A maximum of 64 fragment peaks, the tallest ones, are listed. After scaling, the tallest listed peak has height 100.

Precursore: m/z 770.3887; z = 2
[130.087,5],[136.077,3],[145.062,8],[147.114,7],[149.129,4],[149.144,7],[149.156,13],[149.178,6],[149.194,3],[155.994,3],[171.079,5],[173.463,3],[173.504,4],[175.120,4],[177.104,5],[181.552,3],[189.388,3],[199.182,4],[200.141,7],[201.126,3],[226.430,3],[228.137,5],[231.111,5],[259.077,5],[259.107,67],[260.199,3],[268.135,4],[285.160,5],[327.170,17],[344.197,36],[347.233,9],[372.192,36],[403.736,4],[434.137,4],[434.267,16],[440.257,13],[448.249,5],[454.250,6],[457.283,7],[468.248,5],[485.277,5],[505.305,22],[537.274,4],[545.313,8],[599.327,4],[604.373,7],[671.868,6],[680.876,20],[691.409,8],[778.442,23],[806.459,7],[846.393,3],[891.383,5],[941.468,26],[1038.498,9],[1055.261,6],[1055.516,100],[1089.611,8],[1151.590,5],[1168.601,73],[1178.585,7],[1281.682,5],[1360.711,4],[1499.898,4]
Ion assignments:
- y1+ +K, 147.114
- y2+ +I, 260.199
- y3+ +S, 347.233
- y4+ +S, 434.267
- y5+ +A, 505.305
- y6+ +V, 604.373
- y7+ +S, 691.409
- y8+ +S, 778.442
- y9+ +M[Dioxidation], 941.468
- y10+ +N, 1055.516
- y11+ +I, 1168.601
- y12+ +I, 1281.682
- b2+ +SG, 145.062
- b3+ +N, 259.107
- b4+ +I, 372.192
- b5+ +I, 485.277
- b6+ +N, 599.327
- y1-NH3+, 130.087
- y10-NH3+, 1038.498
- y11-NH3+, 1151.590
- b5-NH3+, 468.248
- a3+, 231.111
- a4+, 344.197
- a5+, 457.283
- int(NI-CO), 200.141
- int(SI), 201.126
- int(NI), 228.137
- int(GNI), 285.160
Possible peptides:
1) SGNIINM[Dioxidation]SSVASSIK (0.90)
Mods: dioxidation on M7
Calculated monoisotopic mass: 1538.7610 Da
Backbone bonds with an ion: 13 of 14
Protein: Dehydrogenase/reductase SDR family member 6 (BDH2, A0A8D1NLI5)
Position in protein: 125-139
Order not shown by the fragments: S1-G2

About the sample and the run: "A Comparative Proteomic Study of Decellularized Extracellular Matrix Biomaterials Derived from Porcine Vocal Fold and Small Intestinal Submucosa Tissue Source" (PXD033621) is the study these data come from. The sample is from Sus scrofa. Recorded for this sample: material: small intestinal submucosa; treatment: decellularized (commercial). Proteins were subjected to digestion with trypsin. The peptides were measured on Orbitrap Fusion.